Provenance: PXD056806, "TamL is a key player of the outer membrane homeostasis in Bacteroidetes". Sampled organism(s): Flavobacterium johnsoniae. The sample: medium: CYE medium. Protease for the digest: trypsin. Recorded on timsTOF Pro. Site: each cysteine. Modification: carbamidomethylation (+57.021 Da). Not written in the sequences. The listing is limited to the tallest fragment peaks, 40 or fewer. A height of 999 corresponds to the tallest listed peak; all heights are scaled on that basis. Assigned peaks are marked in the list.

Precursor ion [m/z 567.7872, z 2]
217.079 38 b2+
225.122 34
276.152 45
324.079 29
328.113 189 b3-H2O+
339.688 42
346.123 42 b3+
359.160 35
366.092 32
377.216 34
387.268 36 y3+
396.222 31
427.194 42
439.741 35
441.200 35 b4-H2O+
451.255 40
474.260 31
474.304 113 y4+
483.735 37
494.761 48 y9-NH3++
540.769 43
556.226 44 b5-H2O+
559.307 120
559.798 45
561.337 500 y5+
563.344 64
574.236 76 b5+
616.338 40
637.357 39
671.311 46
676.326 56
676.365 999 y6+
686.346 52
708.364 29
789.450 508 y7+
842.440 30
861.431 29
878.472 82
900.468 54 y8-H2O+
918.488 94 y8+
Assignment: ESELDSSVIR (confidence 99%)
Mods: none
Chemical formula: C46H79N13O20
Theoretical neutral mass: 1133.5564 Da
Precursor mass error: +3.0 ppm
Share of listed intensity explained: 71%
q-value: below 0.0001
Protein: GreA/GreB family elongation factor (Fjoh_2193, A5FHU8)
Protein positions: 46-55
Measured neutral mass: 1133.560 Da
Stretches of unproven order: E1-S2, V8-R10